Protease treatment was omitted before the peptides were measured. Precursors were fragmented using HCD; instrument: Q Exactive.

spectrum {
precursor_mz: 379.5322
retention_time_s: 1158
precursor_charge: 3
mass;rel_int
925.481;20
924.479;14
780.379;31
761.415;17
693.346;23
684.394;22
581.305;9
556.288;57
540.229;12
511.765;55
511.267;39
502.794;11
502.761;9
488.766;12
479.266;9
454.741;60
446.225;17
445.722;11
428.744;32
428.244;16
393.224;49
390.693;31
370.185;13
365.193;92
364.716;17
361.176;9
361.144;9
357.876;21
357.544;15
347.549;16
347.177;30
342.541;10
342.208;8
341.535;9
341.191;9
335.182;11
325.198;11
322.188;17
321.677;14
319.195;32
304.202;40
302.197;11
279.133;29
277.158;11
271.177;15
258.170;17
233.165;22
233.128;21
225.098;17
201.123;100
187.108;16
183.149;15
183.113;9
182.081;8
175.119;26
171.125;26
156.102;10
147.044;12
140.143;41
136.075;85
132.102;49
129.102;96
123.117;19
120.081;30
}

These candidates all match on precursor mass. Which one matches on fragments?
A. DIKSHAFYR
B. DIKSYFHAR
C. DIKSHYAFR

C fits best. Ion matches (b and y): 8 for A, 7 for B and 10 for C.

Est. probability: 99%
Labelled peaks:
ion	m/z
y1	175.119
y2	322.188
y3	393.224
y4	556.288
y5	693.346
y5++	347.177
y6	780.379
y6++	390.693
y7++	454.741
y8+++	341.191
b5	581.305
y7-NH3++	446.225
a2	201.123
immonium F	120.081
immonium Y	136.075